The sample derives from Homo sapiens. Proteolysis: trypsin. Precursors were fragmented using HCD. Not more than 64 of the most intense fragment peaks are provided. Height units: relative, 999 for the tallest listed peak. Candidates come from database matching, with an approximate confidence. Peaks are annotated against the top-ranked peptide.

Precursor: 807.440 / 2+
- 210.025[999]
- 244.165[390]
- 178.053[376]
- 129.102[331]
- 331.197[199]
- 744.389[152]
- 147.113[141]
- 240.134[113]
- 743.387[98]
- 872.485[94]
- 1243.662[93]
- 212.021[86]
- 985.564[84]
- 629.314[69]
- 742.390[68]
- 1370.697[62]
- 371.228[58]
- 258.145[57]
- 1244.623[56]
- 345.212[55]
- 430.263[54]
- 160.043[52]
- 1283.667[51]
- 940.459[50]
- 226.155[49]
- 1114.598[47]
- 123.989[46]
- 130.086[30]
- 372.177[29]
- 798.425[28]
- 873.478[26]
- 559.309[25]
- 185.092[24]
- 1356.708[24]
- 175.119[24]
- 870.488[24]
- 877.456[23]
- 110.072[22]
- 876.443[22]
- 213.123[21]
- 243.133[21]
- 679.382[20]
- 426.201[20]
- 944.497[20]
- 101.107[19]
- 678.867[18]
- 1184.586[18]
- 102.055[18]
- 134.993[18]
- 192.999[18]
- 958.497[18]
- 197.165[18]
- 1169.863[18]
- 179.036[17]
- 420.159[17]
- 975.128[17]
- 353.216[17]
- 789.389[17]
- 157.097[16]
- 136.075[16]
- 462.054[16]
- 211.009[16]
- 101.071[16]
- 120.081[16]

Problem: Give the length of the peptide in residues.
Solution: Residues: 14.

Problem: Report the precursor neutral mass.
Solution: 1612.865 Da, found by subtracting 1.00728 from the m/z and multiplying the difference by 2.

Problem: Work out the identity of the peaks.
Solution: 147.113 is y1+, 244.165 is y2+, 331.197 is y3+, 430.263 is y4+, 559.309 is y5+, 744.389 is y7+, 872.485 is y8+, 985.564 is y9+, 1114.598 is y10+, 1243.662 is y11+, 678.867 is y12++, 743.387 is y13++, 258.145 is b2+, 371.228 is b3+, 629.314 is b5+, 742.390 is b6+, 870.488 is b7+, 1283.667 is b11+, 1370.697 is b12+, 129.102 is y1-H2O+, 130.086 is y1-NH3+, 226.155 is y2-H2O+, 240.134 is b2-H2O+, 353.216 is b3-H2O+, 101.107 is a1+, 798.425 is prec-H2O++, 157.097 is internal-SP-CO, 185.092 is internal-SP, 243.133 is internal-Q[+0.9840]I, 372.177 is internal-Q[+0.9840]IE, 101.071 is Imm-Q, 102.055 is Imm-E

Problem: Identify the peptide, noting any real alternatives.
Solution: KQ[+0.9840]IEELKGQEVSPK
Confidence: almost certain, 99%